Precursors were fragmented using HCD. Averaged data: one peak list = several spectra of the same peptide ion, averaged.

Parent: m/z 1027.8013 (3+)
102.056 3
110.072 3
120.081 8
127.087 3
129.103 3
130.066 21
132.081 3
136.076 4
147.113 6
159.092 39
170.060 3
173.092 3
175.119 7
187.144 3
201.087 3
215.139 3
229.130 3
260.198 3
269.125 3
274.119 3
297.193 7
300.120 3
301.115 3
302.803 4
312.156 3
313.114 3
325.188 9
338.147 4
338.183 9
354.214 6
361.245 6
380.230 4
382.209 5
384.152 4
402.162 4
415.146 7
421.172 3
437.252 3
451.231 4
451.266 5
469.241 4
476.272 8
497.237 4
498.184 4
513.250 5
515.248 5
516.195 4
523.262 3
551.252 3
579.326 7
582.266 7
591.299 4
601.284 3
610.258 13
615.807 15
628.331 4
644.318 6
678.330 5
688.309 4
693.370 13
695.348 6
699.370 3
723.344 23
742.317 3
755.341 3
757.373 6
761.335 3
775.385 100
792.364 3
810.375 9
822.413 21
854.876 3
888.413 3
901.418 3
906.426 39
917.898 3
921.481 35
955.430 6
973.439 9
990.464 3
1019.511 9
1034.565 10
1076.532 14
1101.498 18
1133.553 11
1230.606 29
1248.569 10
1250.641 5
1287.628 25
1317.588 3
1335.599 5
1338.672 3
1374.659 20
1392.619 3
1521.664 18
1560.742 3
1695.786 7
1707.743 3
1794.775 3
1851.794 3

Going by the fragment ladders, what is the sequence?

The neutral mass of the precursor (m/z 1027.8013, 3+) is 3080.382 Da.

y series, reading in from the C-terminus, initial value water plus a proton (19.018):
y1 147.113: +128.095 = K
y2 260.198: +113.085 = L/I
y3 361.245: +101.047 = T
y4 476.272: +115.027 = D
y5 591.299: +115.027 = D
y6 678.330: +87.031 = S
y7 775.385: +97.055 = P
y8 906.426: +131.041 = M
y9 1019.511: +113.085 = L/I
y10 1076.532: +57.021 = G
y11 1133.553: +57.021 = G
y12 1230.606: +97.053 = P
y13 1287.628: +57.022 = G
y14 1374.659: +87.031 = S
y15 1560.742: +186.083 = W
The whole peptide (MH+) lies 1520.65 above the last y ion, matching an unassigned stretch

For the b series, read from the N-terminus and start from a proton (1.007):
b2 201.087: +200.080 = a gap that fits A + E, or C + P (order open)
b 610.258: +409.171 = an unassigned stretch
b 723.344: +113.086 = L/I
b 810.375: +87.031 = S
b 973.439: +163.064 = Y
b 1101.498: +128.059 = Q
b 1248.569: +147.071 = F
b 1335.599: +87.030 = S
b 1392.619: +57.020 = G
b 1521.664: +129.045 = E
b 1707.743: +186.079 = W
b 1794.775: +87.032 = S
b 1851.794: +57.019 = G

Partial sequence: [gap 200.080][gap 409.171]LSYQFSGEWSGPGGLMPSDDTLK. L = Leu or Ile.

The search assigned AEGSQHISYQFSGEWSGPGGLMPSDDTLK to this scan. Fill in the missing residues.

AE weighs 200.080, for the gap of 200.080.
GSQH weighs 409.171, for the gap of 409.171.
Peptide mass: 3080.382 Da (calculated).

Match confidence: 0.99
Peaks accounted for: {"147.113": "y1", "260.198": "y2", "361.245": "y3", "476.272": "y4", "591.299": "y5", "678.330": "y6", "775.385": "y7", "906.426": "y8", "1019.511": "y9", "1076.532": "y10", "1133.553": "y11", "1230.606": "y12", "615.807": "y12++", "1287.628": "y13", "644.318": "y13++", "1374.659": "y14", "1560.742": "y15", "201.087": "b2", "610.258": "b6", "723.344": "b7", "810.375": "b8", "973.439": "b9", "1101.498": "b10", "551.252": "b10++", "1248.569": "b11", "1335.599": "b12", "1392.619": "b13", "1521.664": "b14", "761.335": "b14++", "1707.743": "b15", "1794.775": "b16", "1851.794": "b17", "129.103": "y1-H2O", "757.373": "y7-H2O", "888.413": "y8-H2O", "792.364": "b8-H2O", "955.430": "b9-H2O", "1317.588": "b12-H2O", "173.092": "a2", "582.266": "a6", "695.348": "a7", "187.144": "int. TL-CO", "215.139": "int. TL", "269.125": "int. GPGG", "274.119": "int. WS", "300.120": "int. PSD", "325.188": "int. PGGL", "338.183": "int. HIS", "402.162": "int. EGSQ", "415.146": "int. PSDD", "421.172": "int. FSGE", "516.195": "int. PSDDT", "102.056": "immonium E", "110.072": "immonium H", "120.081": "immonium F", "136.076": "immonium Y", "159.092": "immonium W"}